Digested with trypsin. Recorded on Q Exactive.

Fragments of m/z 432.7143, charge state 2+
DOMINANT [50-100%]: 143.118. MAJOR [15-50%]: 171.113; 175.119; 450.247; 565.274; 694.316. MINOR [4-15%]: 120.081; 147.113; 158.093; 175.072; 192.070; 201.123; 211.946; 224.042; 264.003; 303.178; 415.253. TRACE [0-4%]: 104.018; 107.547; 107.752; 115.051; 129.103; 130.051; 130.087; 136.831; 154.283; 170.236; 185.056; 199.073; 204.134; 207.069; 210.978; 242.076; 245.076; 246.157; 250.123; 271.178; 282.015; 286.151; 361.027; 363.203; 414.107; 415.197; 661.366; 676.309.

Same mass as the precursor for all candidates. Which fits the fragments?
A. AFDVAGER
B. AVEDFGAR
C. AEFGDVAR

AVEDFGAR, candidate B.

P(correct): 0.99
Labelled peaks: 175.119 = y1; 246.157 = y2; 303.178 = y3; 450.247 = y4; 565.274 = y5; 694.316 = y6; 171.113 = b2; 158.093 = y1-NH3; 286.151 = y3-NH3; 676.309 = y6-H2O; 143.118 = a2; 245.076 = int. ED; 120.081 = immonium F